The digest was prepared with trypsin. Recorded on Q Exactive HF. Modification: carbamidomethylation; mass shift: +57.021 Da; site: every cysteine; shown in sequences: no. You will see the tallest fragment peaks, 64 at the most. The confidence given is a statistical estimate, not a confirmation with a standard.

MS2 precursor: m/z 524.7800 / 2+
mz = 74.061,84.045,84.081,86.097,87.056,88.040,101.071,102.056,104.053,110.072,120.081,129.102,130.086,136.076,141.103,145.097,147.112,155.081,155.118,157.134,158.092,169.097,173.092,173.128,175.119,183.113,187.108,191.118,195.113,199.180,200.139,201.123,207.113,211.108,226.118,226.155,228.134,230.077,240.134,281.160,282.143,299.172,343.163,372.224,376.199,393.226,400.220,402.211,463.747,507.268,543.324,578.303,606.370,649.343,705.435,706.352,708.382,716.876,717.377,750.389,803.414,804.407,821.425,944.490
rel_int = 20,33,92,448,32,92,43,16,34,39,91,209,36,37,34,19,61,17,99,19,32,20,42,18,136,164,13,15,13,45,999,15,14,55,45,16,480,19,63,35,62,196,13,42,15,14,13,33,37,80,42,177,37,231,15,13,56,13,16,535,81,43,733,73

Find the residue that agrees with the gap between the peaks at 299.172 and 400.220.
The step is 101.048; threonine (T) has residue mass 101.048 and matches it.

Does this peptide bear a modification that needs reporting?
No modification to report.

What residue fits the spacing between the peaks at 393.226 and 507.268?
The spacing of 114.042 matches asparagine (N), whose residue mass is 114.043.

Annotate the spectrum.
mz,ion
175.119,y(1) +R
393.226,y(3) +FA
507.268,y(4) +N
578.303,y(5) +A
649.343,y(6) +A
750.389,y(7) +T
821.425,y(8) +A
228.134,b(2) +NL
299.172,b(3) +A
400.220,b(4) +T
803.414,b(8)
158.092,y(1)-NH3
376.199,y(3)-NH3
804.407,y(8)-NH3
402.211,y(8)-H2O++
211.108,b(2)-NH3
281.160,b(3)-H2O
282.143,b(3)-NH3
87.056,a(1)
200.139,a(2)
372.224,a(4)
145.097,AT-CO internal
155.081,AT-H2O internal
173.092,AT internal
74.061,T immonium
86.097,L/I immonium
120.081,F immonium

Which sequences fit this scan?
NLATAANFAR - 99%